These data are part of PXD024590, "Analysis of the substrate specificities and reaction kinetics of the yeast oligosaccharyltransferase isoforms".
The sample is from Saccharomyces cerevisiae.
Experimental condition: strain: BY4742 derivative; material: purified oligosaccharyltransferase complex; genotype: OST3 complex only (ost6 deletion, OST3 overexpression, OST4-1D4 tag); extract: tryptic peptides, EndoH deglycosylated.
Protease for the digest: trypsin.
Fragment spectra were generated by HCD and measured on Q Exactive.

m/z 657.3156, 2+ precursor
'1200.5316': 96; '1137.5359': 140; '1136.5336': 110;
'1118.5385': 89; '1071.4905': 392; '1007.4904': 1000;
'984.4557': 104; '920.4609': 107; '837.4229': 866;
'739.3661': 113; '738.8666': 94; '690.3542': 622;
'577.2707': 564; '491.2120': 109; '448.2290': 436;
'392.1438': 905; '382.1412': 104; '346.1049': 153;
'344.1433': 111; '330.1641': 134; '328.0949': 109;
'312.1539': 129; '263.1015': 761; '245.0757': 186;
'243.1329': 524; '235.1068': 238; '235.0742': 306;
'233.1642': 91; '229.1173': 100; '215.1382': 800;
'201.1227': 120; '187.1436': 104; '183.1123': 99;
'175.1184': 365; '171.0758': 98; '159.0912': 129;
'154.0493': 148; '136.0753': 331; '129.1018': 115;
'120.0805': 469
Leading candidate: IESM[Oxidation]FLESWR 0.99
Modifications: oxidation on M4
Molecular formula: C59H88N14O18S
Calculated monoisotopic mass: 1312.6122 Da
Precursor mass error: +3.4 ppm
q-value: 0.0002
Measured neutral mass: 1312.617 Da
Explained peaks: 1007.4904 y(8)-CH4SO+ | 837.4229 y(6)+ | 215.1382 a(2)+ | 690.3542 y(5)+ | 577.2707 y(4)+ | 243.1329 b(2)+ | 120.0805 F immonium | 448.2290 y(3)+ | 1071.4905 y(8)+ | 175.1184 y(1)+ | 235.0742 int SM[Oxidation] | 1137.5359 y(9)-CH4SO+ isotope | 330.1641 b(3)+ | 312.1539 b(3)-H2O+ | 159.0912 W immonium | 1136.5336 y(9)-CH4SO+ | 920.4609 y(7)-CH4SO+ | 382.1412 int SM[Oxidation]F | 984.4557 y(7)+ | 1200.5316 y(9)+